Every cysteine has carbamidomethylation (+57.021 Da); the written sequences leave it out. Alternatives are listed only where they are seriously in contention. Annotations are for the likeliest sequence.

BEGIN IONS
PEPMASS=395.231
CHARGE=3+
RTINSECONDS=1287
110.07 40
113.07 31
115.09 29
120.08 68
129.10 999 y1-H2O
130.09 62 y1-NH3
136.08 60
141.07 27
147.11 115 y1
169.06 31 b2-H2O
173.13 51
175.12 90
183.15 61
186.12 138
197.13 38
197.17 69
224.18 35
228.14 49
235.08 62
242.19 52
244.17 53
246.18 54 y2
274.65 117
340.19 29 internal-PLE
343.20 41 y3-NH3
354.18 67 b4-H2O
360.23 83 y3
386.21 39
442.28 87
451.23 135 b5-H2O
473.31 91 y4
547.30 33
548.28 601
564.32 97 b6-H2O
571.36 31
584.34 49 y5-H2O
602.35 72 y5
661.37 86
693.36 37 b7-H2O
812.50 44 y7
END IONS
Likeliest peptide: EGGKPLEINVK
Posterior probability: 99%
PTMs: none | Chemical formula: C52H90N14O17 | Calculated mass: 1182.6608 Da | Explained intensity: 51% | Backbone bonds with an ion: 6 of 10 | Neutral mass: 1182.671 Da

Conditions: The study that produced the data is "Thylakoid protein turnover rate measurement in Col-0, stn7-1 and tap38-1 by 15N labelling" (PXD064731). The sample material stems from Arabidopsis thaliana. Sample details: strain: Col-0; genotype: wild type; treatment: 15N metabolic labelling. The peptides result from digestion with trypsin. Which instrument and fragmentation? Orbitrap Exploris 240 and HCD.